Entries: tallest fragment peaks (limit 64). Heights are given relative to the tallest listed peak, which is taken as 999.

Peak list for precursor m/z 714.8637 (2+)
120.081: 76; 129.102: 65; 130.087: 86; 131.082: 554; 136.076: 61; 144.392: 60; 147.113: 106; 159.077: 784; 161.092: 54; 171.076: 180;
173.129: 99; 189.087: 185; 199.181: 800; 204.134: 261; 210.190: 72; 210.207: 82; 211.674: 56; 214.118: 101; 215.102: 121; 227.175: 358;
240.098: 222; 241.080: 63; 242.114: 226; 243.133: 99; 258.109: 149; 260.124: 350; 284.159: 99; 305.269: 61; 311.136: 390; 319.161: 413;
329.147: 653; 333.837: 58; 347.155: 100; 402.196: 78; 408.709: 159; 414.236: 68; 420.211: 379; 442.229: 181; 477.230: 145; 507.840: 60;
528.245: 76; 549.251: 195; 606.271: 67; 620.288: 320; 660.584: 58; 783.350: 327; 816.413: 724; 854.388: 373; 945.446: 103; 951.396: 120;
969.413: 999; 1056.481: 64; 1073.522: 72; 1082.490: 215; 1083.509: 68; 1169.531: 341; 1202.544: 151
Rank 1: LLEQEPIESEGGK - 99%
Molecular formula: C61H101N15O24
Theoretical neutral mass: 1427.7144 Da
Error: -1.1 ppm
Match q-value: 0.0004
From protein: Oxalate decarboxylase OxdC (oxdC, O34714)
Order taken from the database: P6-I7, S9-G11
Fragment ions:
  129.102 y_1-H2O
  130.087 y_1-NH3
  147.113 y_1
  199.181 a_2
  204.134 y_2
  227.175 b_2
  408.709 y_8++
  477.230 y_5
  528.245 y_10-H2O++
  606.271 y_6
  816.413 y_8
  945.446 y_9
  1056.481 y_10-NH3
  1073.522 y_10
  1202.544 y_11

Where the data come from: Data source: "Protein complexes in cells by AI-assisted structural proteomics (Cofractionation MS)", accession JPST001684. The sample analysed here came from Bacillus subtilis subsp. subtilis str. 168. Digestion enzyme: trypsin. Analysis was carried out on Q Exactive.